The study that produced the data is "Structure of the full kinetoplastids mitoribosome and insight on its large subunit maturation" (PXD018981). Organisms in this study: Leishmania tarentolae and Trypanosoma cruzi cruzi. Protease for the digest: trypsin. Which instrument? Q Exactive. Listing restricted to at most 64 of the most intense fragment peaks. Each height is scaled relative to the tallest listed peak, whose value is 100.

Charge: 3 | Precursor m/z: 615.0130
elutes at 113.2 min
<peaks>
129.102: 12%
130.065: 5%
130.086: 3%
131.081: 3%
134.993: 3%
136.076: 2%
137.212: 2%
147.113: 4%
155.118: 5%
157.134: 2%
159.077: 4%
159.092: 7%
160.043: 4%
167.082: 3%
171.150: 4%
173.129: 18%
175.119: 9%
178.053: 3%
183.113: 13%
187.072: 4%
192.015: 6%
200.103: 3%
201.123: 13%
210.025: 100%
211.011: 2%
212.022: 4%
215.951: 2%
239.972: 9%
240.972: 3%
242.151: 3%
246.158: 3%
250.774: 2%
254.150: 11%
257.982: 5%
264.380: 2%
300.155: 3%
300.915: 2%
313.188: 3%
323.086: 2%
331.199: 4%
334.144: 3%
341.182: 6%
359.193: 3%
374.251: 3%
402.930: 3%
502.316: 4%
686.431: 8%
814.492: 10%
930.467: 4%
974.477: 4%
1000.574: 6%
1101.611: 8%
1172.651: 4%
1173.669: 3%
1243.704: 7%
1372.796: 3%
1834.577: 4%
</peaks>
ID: LSASIQAATWQAIQKAR
Posterior probability: 99%
Elemental formula: C81H135N25O24 | Error: +3.2 ppm | Share of listed intensity explained: 37% | Cleavages seen: 12 of 16 | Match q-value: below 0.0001 | Species: Leishmania tarentolae | Order taken from the database: L1-S2, A3-S4, I5-Q6, A12-I13
Assigned peaks: immonium W (159.092), a2 (173.129), y1 (175.119), b2-H2O (183.113), b2 (201.123), y2 (246.158), b3-H2O (254.150), IQA internal (313.188), a4 (331.199), b4-H2O (341.182), b4 (359.193), y3 (374.251), y4 (502.316), y6 (686.431), y7 (814.492), y8 (1000.574), y9 (1101.611), y10 (1172.651), y11 (1243.704)